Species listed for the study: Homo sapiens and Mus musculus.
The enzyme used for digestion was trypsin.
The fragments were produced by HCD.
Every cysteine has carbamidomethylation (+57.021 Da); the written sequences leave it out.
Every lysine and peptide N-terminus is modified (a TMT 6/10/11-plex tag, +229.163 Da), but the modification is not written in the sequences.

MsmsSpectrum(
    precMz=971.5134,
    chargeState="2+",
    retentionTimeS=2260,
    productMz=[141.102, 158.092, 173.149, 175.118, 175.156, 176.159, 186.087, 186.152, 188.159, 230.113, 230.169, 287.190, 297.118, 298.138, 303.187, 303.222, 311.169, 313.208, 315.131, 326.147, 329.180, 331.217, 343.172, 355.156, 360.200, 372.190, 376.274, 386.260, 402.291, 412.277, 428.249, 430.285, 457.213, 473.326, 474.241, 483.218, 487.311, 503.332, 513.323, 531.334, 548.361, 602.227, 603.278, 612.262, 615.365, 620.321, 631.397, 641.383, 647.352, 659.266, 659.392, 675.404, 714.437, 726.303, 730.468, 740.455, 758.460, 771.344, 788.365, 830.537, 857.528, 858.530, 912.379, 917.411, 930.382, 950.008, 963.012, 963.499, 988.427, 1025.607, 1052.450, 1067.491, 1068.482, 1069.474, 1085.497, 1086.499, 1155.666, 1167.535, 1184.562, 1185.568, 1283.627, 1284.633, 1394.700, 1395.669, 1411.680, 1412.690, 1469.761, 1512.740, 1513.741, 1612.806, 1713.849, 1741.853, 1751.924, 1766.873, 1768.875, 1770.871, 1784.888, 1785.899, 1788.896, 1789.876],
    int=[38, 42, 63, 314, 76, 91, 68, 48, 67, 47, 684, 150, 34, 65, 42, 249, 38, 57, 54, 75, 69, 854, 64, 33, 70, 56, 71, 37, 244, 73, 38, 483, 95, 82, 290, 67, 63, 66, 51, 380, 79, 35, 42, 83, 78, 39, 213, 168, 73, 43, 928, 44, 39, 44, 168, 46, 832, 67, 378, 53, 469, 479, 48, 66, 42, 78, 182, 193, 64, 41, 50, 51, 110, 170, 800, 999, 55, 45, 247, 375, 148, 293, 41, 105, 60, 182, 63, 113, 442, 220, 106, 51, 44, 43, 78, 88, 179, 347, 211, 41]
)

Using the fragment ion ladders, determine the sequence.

Charge 2+ and m/z 971.5134 put the neutral mass of the precursor at 1941.012 Da.

y ladder as read from the C-terminus, with water plus a proton (19.018) as the base:
y1 175.118: +156.100 = R
y3 360.200: +185.082 = possibly A + N, or G + Q
y4 474.241: +114.041 = N
y5 603.278: +129.037 = E
y7 788.365: +185.087 = possibly A + N, or G + Q
y8 917.411: +129.046 = E
y10 1085.497: +168.086 = possibly A + P
y11 1184.562: +99.065 = V
y12 1283.627: +99.065 = V
y13 1411.680: +128.053 = Q
y14 1512.740: +101.060 = T
Difference between MH+ and the last y ion: 429.28 = possibly L/I + S, or T + V, after taking off the terminal +229.16

b series, read from the N-terminus, beginning at a proton (1.007):
b1 331.217: +330.210 = T with the terminal +229.16
b2 430.285: +99.068 = V
b3 531.334: +101.049 = T
b4 659.392: +128.058 = Q
b5 758.460: +99.068 = V
b6 857.528: +99.068 = V
b8 1025.607: +168.079 = possibly A + P

Partial sequence: TVTQVV[gap 168.079]E[gap 185.087]EN[gap 185.082]R.

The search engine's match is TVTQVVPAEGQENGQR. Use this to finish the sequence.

PA weighs 168.090, for the gap of 168.079.
GQ weighs 185.080, for the gap of 185.087.
GQ weighs 185.080, for the gap of 185.082.
Its calculated mass is 1941.012 Da, and the precursor gives 1941.012.

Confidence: 99%
What each peak is: 1086.499 -> y10 13C; 659.392 -> b4; 331.217 -> b1; 758.460 -> b5; 1085.497 -> y10; 230.169 -> whole tag; 430.285 -> b2; 858.530 -> b6 13C; 857.528 -> b6; 531.334 -> b3; 788.365 -> y7; 175.118 -> y1; 474.241 -> y4; 303.222 -> a1; 1184.562 -> y11; 402.291 -> a2; 631.397 -> a4; 730.468 -> a5; 641.383 -> b4-H2O; 1283.627 -> y12; 1512.740 -> y14; 1068.482 -> y10-NH3; 457.213 -> y4-NH3; 612.262 -> internal PAEGQE; 412.277 -> b2-H2O; 360.200 -> y3; 329.180 -> internal VTQ; 186.087 -> internal GQ; 771.344 -> y7-NH3; 483.218 -> internal PAEGQ; 503.332 -> a3; 917.411 -> y8; 298.138 -> internal PAE; 343.172 -> y3-NH3; 1411.680 -> y13; 315.131 -> internal EGQ; 513.323 -> b3-H2O; 1067.491 -> y10-H2O; 230.113 -> internal TQ; 740.455 -> b5-H2O; 1167.535 -> y11-NH3; 603.278 -> y5; 158.092 -> y1-NH3; 1025.607 -> b8; 428.249 -> internal VTQV; 311.169 -> internal VTQ-H2O; 297.118 -> internal EGQ-H2O